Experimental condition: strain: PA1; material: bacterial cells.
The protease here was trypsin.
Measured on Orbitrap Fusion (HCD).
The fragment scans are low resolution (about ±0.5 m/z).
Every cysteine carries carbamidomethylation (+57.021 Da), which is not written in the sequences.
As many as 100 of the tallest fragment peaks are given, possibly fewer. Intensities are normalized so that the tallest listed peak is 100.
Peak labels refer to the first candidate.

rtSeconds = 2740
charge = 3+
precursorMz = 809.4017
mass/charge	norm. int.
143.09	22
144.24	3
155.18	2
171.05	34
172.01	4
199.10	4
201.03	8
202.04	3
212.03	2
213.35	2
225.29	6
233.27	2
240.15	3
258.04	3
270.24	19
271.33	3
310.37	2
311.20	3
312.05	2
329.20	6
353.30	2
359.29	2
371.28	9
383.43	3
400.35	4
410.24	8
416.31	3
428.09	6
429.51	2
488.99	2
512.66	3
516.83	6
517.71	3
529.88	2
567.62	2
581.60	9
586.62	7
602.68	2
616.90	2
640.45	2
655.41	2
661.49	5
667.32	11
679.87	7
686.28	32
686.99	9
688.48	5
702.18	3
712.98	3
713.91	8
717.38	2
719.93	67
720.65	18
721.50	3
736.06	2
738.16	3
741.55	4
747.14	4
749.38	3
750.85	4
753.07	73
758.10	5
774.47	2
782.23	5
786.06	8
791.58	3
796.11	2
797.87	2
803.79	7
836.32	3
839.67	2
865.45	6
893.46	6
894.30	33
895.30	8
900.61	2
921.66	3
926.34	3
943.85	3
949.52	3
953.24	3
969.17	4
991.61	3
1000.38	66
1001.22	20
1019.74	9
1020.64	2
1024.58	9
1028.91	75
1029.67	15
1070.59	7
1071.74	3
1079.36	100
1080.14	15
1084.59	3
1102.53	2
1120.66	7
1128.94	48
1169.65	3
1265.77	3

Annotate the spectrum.
| m/z | ion |
|---|---|
| 359.29 | y3 |
| 416.31 | y4 |
| 749.38 | y7 |
| 836.32 | y8 |
| 893.46 | y9 |
| 1024.58 | y10 |
| 581.60 | y11 2+ |
| 865.45 | y16 2+ |
| 894.30 | y17 2+ |
| 1000.38 | y19 2+ |
| 667.32 | y19 3+ |
| 1028.91 | y20 2+ |
| 686.28 | y20 3+ |
| 1079.36 | y21 2+ |
| 719.93 | y21 3+ |
| 1128.94 | y22 2+ |
| 753.07 | y22 3+ |
| 786.06 | y23 3+ |
| 171.05 | b2 |
| 270.24 | b3 |
| 371.28 | b4 |
| 640.45 | b7 |
| 1265.77 | b13 |
| 1019.74 | y20-H2O 2+ |
| 353.30 | b4-H2O |
| 143.09 | a2 |

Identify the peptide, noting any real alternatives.
AVVTGPDGSERPVHMGSYGIGPSR
Confidence: very high
Alternatives: none